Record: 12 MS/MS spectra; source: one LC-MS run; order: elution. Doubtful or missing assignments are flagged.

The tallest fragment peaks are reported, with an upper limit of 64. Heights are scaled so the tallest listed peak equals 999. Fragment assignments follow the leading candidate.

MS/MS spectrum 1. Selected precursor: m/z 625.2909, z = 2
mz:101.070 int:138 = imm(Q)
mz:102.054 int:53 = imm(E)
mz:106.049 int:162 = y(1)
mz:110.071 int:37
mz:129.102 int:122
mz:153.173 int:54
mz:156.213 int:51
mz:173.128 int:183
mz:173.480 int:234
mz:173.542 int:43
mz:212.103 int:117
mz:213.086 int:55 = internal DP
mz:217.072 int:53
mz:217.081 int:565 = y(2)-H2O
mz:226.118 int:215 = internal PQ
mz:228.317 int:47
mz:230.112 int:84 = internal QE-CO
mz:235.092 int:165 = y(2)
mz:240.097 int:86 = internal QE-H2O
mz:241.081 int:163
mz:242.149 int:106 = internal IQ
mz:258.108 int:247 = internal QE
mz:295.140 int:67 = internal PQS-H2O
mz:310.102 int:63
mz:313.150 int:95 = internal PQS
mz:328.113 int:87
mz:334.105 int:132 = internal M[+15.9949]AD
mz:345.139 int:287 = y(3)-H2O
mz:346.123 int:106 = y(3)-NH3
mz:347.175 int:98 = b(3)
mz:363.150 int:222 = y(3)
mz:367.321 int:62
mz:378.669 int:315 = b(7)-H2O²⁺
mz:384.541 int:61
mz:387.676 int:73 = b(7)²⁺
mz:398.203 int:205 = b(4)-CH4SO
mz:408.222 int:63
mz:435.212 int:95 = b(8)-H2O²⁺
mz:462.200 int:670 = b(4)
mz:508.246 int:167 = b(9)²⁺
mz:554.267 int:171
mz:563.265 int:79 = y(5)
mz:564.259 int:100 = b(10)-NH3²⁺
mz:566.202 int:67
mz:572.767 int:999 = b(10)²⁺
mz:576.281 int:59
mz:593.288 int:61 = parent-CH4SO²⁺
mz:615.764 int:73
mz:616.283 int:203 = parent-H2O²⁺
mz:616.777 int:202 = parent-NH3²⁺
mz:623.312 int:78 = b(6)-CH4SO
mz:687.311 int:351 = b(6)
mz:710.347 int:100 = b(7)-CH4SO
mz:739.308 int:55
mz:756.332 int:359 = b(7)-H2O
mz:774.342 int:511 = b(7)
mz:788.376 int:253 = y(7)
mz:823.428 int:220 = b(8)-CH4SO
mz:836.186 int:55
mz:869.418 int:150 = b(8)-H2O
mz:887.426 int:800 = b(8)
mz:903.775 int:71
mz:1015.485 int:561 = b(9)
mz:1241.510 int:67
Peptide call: KM[+15.9949]ADPQSIQES [0.99]
Chemical formula: C50H84N14O21S
Cleavages seen: 7 of 10
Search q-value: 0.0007

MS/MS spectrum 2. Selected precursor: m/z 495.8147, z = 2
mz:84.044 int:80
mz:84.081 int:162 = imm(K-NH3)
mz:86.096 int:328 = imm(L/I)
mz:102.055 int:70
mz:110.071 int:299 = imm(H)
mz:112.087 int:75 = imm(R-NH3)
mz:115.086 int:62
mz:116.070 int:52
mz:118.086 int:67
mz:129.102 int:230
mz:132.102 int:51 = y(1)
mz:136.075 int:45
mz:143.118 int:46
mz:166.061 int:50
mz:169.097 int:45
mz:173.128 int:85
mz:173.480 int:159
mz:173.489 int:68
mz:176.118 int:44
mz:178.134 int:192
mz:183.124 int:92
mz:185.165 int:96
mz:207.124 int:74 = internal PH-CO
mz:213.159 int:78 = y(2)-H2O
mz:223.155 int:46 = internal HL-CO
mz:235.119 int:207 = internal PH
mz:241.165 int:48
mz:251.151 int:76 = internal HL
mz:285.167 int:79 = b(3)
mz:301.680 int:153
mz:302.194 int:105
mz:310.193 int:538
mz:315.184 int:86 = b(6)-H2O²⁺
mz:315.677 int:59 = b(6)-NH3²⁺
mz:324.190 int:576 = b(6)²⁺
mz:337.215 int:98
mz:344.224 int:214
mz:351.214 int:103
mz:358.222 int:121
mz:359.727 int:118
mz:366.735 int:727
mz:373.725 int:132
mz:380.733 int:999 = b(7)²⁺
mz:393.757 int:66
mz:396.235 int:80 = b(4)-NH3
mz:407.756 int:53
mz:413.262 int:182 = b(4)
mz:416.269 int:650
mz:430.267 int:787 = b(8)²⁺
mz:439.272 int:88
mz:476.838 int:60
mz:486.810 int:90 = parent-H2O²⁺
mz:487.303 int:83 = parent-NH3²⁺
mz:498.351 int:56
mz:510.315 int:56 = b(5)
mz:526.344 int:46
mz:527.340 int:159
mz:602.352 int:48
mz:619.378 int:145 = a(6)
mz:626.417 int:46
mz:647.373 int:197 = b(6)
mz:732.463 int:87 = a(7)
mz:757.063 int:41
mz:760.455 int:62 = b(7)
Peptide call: RAGKPHLVL [0.90]
Chemical formula: C45H79N15O10
Cleavages seen: 6 of 8
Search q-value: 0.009
From protein: Plastin-3 (PLS3, P13797)
Protein positions: 220-228

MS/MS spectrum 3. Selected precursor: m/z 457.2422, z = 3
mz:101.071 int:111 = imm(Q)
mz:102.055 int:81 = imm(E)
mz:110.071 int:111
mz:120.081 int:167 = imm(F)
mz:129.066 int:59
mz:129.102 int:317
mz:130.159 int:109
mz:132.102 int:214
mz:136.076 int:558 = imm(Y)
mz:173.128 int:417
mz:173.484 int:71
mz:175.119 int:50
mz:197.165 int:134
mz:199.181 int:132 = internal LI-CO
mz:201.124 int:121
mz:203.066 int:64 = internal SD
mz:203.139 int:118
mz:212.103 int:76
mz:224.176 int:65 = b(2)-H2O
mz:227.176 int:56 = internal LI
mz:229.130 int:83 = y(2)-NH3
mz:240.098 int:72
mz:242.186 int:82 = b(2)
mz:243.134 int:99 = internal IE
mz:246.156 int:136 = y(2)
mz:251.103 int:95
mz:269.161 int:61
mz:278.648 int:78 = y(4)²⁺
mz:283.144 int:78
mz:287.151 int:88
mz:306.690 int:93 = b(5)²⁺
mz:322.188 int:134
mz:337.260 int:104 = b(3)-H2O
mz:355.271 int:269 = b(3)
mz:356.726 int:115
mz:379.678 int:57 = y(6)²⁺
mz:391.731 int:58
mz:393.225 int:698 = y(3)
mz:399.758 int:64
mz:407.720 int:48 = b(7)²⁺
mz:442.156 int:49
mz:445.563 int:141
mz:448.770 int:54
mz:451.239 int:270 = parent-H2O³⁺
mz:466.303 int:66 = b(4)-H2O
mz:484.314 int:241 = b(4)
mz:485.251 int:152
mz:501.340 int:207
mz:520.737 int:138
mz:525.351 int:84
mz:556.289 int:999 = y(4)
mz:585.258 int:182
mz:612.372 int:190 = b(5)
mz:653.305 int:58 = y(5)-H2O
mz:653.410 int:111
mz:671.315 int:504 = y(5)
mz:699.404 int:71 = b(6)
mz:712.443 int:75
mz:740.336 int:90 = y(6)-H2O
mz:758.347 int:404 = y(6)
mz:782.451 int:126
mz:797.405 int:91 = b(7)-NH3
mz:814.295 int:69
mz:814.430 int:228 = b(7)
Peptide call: KLIEQSDYFRA [0.99]
Chemical formula: C62H96N16O19
Cleavages seen: 8 of 10
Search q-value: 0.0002
From protein: Kelch-like protein 42 (KLHL42, Q9P2K6)
Protein positions: 22-32

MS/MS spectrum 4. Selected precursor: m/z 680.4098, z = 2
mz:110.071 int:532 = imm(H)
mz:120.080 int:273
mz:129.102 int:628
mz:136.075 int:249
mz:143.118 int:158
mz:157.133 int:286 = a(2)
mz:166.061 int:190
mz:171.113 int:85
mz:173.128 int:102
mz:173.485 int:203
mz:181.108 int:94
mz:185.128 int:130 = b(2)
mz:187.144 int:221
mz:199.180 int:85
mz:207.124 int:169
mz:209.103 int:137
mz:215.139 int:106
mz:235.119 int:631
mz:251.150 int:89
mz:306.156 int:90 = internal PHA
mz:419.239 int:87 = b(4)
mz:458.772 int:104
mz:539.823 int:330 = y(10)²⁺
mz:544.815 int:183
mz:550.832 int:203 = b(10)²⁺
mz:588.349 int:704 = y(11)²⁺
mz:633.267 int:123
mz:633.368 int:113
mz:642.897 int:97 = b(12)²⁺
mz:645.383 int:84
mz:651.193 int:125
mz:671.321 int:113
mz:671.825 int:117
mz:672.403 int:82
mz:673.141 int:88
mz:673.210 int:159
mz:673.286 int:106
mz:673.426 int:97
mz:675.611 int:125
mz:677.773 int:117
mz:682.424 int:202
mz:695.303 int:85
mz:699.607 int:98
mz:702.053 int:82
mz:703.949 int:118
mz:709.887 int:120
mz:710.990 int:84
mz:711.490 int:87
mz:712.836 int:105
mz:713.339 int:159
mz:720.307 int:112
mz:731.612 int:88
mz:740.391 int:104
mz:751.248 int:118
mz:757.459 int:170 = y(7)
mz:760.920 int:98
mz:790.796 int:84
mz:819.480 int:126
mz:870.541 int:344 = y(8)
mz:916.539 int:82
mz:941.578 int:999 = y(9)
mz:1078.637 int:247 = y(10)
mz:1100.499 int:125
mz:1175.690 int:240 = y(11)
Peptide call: ALPHAILRLDLAG [0.98]
Chemical formula: C62H106N18O16
Cleavages seen: 7 of 12
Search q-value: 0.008

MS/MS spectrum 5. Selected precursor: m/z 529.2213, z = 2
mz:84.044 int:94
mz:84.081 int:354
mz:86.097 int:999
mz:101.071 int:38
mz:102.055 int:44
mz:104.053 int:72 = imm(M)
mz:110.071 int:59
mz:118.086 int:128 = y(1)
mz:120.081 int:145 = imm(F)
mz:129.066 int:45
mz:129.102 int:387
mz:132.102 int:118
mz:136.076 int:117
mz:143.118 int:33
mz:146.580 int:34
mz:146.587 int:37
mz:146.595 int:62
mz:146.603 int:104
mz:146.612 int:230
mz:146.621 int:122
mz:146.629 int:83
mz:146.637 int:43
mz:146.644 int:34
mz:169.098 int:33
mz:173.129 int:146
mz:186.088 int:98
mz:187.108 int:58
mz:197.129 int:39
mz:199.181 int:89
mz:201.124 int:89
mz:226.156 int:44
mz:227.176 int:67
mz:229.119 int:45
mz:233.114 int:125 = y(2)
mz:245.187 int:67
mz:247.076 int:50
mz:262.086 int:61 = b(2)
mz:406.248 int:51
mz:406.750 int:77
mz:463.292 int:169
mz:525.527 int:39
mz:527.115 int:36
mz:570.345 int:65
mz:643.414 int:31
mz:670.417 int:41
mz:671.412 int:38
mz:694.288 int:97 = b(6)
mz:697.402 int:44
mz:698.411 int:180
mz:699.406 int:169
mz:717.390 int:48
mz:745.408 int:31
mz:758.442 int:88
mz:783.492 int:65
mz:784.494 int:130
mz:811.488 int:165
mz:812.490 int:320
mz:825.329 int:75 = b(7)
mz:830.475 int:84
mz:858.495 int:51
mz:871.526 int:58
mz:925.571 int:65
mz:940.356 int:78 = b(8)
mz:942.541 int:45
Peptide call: NM[+15.9949]VDFAMDV [0.60]; alternatively none of these [0.40]

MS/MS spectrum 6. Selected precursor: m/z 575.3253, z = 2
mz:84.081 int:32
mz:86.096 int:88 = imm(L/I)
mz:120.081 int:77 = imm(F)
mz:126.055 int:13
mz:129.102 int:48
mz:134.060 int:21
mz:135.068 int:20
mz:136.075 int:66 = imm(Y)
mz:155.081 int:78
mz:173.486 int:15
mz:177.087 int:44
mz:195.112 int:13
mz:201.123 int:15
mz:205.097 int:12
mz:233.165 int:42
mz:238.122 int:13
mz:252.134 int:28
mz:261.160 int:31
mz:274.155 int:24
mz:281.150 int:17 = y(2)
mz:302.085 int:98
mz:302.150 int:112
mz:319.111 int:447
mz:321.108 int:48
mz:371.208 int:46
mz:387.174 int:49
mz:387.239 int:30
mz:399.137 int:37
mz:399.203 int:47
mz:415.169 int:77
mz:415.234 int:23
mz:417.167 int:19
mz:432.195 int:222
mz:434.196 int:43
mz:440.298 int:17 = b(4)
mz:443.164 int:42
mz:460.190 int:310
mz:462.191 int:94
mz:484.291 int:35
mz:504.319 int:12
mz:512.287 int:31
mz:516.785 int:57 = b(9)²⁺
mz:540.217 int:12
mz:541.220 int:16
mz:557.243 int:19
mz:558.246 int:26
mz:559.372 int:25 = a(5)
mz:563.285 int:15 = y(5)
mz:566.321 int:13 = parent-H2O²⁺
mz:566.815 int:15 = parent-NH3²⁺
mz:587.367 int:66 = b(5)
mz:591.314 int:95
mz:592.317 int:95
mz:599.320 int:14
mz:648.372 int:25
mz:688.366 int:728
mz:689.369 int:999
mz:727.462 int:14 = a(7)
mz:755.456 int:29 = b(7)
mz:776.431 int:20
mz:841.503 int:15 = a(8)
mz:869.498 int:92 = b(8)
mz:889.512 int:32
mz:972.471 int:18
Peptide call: RLGIFPANYV [0.90]
Chemical formula: C55H84N14O13
Cleavages seen: 5 of 9
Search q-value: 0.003

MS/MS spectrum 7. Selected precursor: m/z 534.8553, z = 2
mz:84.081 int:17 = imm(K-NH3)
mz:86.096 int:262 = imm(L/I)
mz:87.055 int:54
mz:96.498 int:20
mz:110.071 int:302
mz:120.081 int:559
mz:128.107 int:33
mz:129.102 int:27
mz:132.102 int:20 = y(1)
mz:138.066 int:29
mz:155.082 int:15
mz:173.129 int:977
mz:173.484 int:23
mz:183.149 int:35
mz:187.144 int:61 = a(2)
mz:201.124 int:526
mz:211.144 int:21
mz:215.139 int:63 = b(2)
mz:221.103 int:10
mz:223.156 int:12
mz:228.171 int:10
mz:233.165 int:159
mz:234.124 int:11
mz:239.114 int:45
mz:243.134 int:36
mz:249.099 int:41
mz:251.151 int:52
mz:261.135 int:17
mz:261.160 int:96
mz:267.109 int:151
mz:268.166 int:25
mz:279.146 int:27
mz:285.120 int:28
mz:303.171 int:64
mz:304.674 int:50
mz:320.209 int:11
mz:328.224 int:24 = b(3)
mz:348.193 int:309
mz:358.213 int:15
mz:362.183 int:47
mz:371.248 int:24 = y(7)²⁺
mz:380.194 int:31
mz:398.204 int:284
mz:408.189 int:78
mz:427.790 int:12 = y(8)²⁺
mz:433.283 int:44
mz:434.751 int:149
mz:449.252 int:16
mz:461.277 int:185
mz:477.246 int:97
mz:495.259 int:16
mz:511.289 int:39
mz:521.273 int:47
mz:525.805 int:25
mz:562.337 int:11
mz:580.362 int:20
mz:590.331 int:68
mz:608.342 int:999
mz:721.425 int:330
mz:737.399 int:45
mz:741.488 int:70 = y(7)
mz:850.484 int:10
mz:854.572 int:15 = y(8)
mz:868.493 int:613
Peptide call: TLLPGLLKTI [0.40]; alternatively none of these [0.60]

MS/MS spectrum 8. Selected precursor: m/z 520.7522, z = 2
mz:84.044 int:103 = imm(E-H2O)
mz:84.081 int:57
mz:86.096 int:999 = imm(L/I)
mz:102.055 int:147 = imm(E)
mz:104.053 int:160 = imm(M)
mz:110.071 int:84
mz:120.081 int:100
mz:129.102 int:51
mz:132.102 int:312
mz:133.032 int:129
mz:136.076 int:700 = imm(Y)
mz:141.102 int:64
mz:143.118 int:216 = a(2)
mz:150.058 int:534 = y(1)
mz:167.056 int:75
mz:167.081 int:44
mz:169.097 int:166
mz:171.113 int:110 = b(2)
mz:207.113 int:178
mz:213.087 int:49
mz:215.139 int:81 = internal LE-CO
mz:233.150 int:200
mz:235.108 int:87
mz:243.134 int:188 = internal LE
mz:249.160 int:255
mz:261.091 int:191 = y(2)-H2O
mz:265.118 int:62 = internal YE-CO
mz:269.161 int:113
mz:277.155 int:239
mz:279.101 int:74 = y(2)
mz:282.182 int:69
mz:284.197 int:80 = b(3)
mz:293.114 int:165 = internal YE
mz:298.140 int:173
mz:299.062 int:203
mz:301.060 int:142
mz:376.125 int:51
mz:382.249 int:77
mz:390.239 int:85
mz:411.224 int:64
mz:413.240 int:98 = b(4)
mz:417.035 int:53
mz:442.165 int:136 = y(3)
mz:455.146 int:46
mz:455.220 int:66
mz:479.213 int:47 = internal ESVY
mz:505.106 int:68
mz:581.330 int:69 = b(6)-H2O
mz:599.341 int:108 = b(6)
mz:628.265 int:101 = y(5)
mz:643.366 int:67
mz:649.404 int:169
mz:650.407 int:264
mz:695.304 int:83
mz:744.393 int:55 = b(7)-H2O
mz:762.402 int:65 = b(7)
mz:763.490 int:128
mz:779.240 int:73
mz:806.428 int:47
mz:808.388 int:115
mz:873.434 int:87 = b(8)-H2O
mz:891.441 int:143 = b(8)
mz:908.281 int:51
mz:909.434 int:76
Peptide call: GLLESVYEM [0.99]
Chemical formula: C46H73N9O16S
Cleavages seen: 6 of 8
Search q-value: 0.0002
From protein: DNA-dependent protein kinase catalytic subunit (PRKDC, P78527)
Protein positions: 1796-1804

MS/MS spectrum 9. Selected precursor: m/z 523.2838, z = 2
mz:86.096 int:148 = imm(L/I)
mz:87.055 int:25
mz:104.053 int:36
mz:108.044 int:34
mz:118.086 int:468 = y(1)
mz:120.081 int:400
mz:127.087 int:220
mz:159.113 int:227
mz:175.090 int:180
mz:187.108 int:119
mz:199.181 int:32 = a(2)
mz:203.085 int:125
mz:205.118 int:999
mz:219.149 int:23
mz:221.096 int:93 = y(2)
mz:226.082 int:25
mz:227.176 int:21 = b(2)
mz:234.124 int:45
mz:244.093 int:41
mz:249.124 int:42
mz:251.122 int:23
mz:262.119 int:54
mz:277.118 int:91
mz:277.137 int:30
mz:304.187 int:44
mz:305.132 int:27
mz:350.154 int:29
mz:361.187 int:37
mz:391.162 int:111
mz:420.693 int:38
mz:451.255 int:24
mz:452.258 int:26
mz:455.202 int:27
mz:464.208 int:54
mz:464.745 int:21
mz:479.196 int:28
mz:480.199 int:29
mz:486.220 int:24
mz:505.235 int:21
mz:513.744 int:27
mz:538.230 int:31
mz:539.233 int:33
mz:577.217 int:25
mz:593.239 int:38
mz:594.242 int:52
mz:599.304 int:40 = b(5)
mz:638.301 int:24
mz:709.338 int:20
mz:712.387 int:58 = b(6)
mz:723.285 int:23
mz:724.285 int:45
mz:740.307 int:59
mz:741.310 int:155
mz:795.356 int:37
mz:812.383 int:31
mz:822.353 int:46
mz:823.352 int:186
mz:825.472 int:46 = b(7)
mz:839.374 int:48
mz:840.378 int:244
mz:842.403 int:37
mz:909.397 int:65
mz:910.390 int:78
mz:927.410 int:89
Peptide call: LIDEQILCV [0.99]
Chemical formula: C46H80N10O15S
Cleavages seen: 5 of 8
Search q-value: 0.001
From protein: Serine/threonine-protein phosphatase 6 catalytic subunit (PPP6C, O00743)
Protein positions: 154-162
Another precursor seems to contribute: AMFENFVSV (2+), giving 203.085 (b(2)) | 205.118 (y(2)) | 304.187 (y(3)) | 350.154 (b(3)) | 451.255 (y(4)) | 479.196 (b(4)) | 593.239 (b(5)) | 740.307 (b(6)) | 839.374 (b(7))

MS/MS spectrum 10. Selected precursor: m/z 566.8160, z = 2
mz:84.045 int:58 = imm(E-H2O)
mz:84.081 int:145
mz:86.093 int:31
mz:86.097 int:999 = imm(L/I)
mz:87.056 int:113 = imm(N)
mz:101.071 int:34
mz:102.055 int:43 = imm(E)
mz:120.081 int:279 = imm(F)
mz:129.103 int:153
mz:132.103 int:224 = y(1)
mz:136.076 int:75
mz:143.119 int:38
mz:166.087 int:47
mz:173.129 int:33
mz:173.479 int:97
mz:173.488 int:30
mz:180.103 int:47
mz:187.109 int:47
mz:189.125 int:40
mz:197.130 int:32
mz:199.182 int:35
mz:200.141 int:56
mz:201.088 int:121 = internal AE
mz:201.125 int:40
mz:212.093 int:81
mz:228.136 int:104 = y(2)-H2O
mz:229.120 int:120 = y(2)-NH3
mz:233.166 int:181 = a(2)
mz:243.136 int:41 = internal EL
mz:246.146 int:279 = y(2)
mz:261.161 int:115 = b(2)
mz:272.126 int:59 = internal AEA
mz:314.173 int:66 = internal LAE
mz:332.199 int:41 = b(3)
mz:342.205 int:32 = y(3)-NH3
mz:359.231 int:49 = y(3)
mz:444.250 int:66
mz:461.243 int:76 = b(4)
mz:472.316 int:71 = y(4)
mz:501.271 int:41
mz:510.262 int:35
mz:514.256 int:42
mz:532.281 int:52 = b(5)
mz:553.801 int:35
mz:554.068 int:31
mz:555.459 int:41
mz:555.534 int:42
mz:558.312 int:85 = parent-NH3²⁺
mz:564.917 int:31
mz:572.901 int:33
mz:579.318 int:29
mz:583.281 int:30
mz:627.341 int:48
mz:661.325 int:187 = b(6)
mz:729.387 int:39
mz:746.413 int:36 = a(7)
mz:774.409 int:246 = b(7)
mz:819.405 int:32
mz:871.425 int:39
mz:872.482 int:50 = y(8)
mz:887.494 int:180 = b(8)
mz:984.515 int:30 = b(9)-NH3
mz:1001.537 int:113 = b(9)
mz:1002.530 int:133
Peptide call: FLAEAELLNL [0.99]
Chemical formula: C53H85N11O16
Cleavages seen: 8 of 9
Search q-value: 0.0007
From protein: Transketolase (TKT, P29401)
Protein positions: 91-100

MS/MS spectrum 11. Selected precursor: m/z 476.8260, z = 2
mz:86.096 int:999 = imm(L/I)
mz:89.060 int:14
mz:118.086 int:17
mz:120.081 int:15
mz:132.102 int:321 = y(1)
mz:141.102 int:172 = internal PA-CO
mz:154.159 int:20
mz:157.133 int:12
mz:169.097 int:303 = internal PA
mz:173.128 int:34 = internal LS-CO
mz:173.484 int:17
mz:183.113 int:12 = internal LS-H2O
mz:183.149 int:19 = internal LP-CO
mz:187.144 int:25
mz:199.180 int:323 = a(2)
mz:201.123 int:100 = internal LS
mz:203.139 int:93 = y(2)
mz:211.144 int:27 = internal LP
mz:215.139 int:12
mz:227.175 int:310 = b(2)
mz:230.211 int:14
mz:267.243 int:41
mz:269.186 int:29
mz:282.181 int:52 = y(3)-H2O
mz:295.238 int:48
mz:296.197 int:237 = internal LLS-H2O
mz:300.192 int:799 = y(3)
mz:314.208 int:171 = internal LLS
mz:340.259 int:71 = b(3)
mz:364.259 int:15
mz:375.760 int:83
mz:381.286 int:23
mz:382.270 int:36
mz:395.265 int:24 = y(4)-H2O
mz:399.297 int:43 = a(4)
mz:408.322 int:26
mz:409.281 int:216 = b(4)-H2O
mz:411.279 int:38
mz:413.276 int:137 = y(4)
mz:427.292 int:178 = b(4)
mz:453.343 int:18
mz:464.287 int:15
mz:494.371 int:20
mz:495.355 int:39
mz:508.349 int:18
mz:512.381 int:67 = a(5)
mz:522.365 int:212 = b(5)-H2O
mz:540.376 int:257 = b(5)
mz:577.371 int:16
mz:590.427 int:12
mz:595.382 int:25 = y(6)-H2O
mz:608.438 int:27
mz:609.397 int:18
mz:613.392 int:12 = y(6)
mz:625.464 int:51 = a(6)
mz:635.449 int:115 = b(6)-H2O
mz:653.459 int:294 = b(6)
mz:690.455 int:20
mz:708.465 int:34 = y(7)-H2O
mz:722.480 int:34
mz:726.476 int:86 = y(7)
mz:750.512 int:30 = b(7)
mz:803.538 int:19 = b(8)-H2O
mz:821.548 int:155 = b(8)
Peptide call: LLLSLLPAL [0.99]
Chemical formula: C47H85N9O11
Cleavages seen: 7 of 8
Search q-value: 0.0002
From protein: Lymphocyte antigen 6E (LY6E, Q16553)
Protein positions: 118-126

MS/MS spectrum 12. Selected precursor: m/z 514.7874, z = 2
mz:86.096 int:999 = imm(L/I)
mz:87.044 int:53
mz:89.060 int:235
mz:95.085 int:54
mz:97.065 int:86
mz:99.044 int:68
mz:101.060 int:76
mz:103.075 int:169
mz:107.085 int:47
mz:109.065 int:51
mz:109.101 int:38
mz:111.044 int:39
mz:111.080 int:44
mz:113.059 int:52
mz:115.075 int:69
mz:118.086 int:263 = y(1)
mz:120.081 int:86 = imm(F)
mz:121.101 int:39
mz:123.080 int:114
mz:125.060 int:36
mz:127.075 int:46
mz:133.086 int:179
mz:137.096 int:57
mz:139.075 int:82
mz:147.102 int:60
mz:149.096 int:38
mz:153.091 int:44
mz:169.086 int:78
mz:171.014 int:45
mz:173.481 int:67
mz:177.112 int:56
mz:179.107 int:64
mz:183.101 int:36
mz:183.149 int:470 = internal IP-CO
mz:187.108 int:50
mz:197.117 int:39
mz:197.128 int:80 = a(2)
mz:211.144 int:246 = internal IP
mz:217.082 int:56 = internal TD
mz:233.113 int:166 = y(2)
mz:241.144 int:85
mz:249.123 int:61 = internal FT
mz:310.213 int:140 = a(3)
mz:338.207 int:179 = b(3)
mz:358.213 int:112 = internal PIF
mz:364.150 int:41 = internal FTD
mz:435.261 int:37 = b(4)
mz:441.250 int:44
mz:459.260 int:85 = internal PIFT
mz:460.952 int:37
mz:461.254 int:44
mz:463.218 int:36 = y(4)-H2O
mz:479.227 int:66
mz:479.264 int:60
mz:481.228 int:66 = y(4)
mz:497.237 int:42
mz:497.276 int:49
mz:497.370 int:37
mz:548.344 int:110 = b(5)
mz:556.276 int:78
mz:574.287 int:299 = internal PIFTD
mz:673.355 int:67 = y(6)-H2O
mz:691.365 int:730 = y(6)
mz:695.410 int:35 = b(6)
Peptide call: [-17.0265]-QLIPIFTDV [0.99]
Chemical formula: C50H77N9O14
Cleavages seen: 6 of 8
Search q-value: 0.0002
From protein: General transcription factor 3C polypeptide 4 (GTF3C4, Q9UKN8)
Protein positions: 449-457

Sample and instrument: The sample under study is from Homo sapiens. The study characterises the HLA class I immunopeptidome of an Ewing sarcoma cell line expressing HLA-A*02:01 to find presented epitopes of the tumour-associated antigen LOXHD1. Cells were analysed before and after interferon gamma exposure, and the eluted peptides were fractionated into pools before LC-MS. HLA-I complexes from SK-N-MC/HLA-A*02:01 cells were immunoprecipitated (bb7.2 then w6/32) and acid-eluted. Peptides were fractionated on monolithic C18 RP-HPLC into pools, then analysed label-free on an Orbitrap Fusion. Note that the peptides were measured with no protease digestion. Acquired on Orbitrap Fusion with HCD.